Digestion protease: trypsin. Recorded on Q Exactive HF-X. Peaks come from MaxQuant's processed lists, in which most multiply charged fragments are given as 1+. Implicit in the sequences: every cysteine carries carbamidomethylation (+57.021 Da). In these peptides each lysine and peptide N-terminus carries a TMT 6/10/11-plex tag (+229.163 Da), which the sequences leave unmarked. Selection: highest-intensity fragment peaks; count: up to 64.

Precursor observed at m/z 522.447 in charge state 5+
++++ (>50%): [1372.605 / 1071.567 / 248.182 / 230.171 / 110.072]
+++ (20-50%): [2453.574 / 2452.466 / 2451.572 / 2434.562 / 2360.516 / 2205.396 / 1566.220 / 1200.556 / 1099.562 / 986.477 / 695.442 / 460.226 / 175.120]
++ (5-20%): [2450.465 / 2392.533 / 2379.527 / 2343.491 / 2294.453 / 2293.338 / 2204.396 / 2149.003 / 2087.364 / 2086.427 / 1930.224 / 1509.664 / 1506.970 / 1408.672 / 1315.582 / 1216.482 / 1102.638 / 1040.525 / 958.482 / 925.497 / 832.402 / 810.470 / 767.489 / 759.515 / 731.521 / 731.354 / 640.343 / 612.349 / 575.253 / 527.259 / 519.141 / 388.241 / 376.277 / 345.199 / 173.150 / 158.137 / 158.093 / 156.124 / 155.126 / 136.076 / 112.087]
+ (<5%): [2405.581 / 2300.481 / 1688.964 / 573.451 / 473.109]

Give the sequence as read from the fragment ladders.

At charge 5+, a precursor m/z of 522.447 gives a neutral mass of 2607.199 Da.

The y ions, taken from the C-terminus, build up from water plus a proton (19.018):
y1 175.120: +156.102 = R
y3 695.442: +520.322 = a gap (could be K(+229.16) + Y, in either order)
y4 810.470: +115.028 = D
y5 925.497: +115.027 = D
y6 1040.525: +115.028 = D
y7 1200.556: +160.031 = C(+57.02)
y8 1315.582: +115.026 = D
y9 1372.605: +57.023 = G
y10 1509.664: +137.059 = H
y ion 2149.003: +639.339 = a gap, not read here
From the final y ion to the full peptide (MH+): 459.20 = perhaps D + D, after taking off the terminal +229.16

b series, N-terminal residue first, counted from a proton (1.007):
b1 345.199: +344.192 = D with the terminal +229.16
b2 460.226: +115.027 = D
b3 575.253: +115.027 = D
b4 731.354: +156.101 = R
b5 832.402: +101.048 = T
b7 986.477: +154.075 = a gap (could be G + P, in either order)
b8 1099.562: +113.085 = L/I
b ion 1408.672: +309.110 = a gap, not read here

The steps fix DDDRT{154.075}LHGDCDDD{520.322}R, where a mass stands for residues that they leave open. L = Leu or Ile.

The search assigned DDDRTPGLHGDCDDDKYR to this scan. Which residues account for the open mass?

- PG: calculated 154.074, observed 154.075
- K(tmt)Y: calculated 520.321, observed 520.322
Total: 2607.203 Da calculated, 2607.199 Da from the precursor.

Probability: 99%
Ions assigned:
| m/z | ion |
|---|---|
| 110.072 | immonium H |
| 112.087 | immonium R-NH3 |
| 136.076 | immonium Y |
| 158.093 | y1-NH3 |
| 175.120 | y1 |
| 230.171 | intact tag |
| 345.199 | b1 |
| 460.226 | b2 |
| 575.253 | b3 |
| 695.442 | y3 |
| 731.354 | b4 |
| 810.470 | y4 |
| 832.402 | b5 |
| 925.497 | y5 |
| 958.482 | a7 |
| 986.477 | b7 |
| 1040.525 | y6 |
| 1071.567 | a8 |
| 1099.562 | b8 |
| 1200.556 | y7 |
| 1315.582 | y8 |
| 1372.605 | y9 |
| 1408.672 | b11 |
| 1509.664 | y10 |
| 2149.003 | y16 |